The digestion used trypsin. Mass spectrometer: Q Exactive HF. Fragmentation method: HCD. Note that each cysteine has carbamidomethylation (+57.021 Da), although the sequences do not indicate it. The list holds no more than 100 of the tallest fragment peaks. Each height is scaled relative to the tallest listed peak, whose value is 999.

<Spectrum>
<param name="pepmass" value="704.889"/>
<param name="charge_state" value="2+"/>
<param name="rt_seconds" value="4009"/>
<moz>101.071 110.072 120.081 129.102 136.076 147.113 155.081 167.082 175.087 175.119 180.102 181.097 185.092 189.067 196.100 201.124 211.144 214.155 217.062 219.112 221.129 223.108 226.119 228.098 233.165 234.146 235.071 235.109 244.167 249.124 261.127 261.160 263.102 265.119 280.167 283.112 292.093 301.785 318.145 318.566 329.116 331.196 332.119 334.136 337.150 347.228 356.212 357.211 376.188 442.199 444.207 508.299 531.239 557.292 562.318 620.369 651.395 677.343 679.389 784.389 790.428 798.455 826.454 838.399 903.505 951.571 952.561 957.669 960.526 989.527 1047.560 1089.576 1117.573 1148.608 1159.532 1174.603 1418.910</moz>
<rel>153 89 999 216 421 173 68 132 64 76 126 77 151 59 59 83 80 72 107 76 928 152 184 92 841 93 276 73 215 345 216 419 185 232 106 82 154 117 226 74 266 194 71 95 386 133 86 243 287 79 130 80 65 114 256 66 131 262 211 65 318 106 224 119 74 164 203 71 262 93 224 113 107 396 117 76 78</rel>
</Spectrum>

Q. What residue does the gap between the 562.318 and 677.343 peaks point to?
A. The distance between the peaks is 115.025, which fits the residue mass of aspartate (D), 115.027.

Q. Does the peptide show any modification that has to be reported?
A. The answer is no.

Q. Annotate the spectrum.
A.
120.081  immonium F
233.165  a2
261.160  b2
1148.608  y11
790.428  y7
677.343  y6
960.526  y9
562.318  y5
1047.560  y10
129.102  y1-H2O
147.113  y1
101.071  immonium Q
347.228  y3
444.207  int. IDSQ
234.146  y2
903.505  y8

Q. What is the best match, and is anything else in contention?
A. IFTSGIIDSQISK (almost certain, 99%)

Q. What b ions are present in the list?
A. b2.

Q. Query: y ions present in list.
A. y1, y2, y3, y5, y6, y7, y8, y9, y10 and y11.